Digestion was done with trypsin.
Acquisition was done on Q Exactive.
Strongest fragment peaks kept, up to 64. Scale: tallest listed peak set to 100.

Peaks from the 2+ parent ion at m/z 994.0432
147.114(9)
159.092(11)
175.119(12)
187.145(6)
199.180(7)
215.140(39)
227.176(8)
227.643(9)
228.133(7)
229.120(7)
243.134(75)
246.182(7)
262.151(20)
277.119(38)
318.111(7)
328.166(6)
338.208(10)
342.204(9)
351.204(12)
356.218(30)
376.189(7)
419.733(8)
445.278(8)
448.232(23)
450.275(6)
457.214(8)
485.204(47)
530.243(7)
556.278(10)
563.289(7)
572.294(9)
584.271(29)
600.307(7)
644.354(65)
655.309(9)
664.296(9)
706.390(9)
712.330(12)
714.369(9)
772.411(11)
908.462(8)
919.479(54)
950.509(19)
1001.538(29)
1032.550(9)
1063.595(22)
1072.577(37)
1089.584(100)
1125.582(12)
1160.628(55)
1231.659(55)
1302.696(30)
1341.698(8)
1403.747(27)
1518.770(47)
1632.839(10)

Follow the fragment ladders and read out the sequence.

Precursor m/z = 994.0432, charge = 2+, neutral mass = 1986.072 Da.

The y ladder begins at 19.018 (water plus a proton) and is read from the C-terminus:
y1 175.119: +156.101 = R
y2 262.151: +87.032 = S
y3 448.232: +186.081 = W
y5 644.354: +196.122 = a gap consistent with P + V
y6 772.411: +128.057 = Q
y7 919.479: +147.068 = F
y9 1089.584: +170.105 = a gap consistent with A + V, or G + L/I
y10 1160.628: +71.044 = A
y11 1231.659: +71.031 = A
y12 1302.696: +71.037 = A
y13 1403.747: +101.051 = T
y14 1518.770: +115.023 = D
The last y ion falls 468.31 short of MH+, which corresponds to a gap of unknown composition

Here is the b series, read from the N-terminus and starting from a proton (1.007):
b2 243.134: +242.127 = a gap consistent with E + L/I, or K + N
b3 356.218: +113.084 = L/I

The complement of y 1518.770 lies 113.10 from b 356.218: L/I

The steps fix <242.127>LLDTAAA<170.105>FQ<196.122>WSR, where a mass stands for residues that they leave open. L = Leu or Ile.

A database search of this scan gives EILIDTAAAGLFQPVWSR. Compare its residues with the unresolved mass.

The gap of 242.127 is EI, calculated 242.127.
The gap of 170.105 is GL, calculated 170.106.
The gap of 196.122 is PV, calculated 196.121.
Its calculated mass is 1986.057 Da, and the precursor gives 1986.072.

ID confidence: 90%
Matched peaks: 159.092 immonium W | 175.119 y1 | 199.180 int. IL-CO | 215.140 a2 | 227.176 int. IL | 229.120 int. ID | 243.134 b2 | 262.151 y2 | 338.208 b3-H2O | 342.204 int. LID | 356.218 b3 | 448.232 y3 | 644.354 y5 | 772.411 y6 | 919.479 y7 | 1089.584 y9 | 1160.628 y10 | 1231.659 y11 | 1302.696 y12 | 1403.747 y13 | 1518.770 y14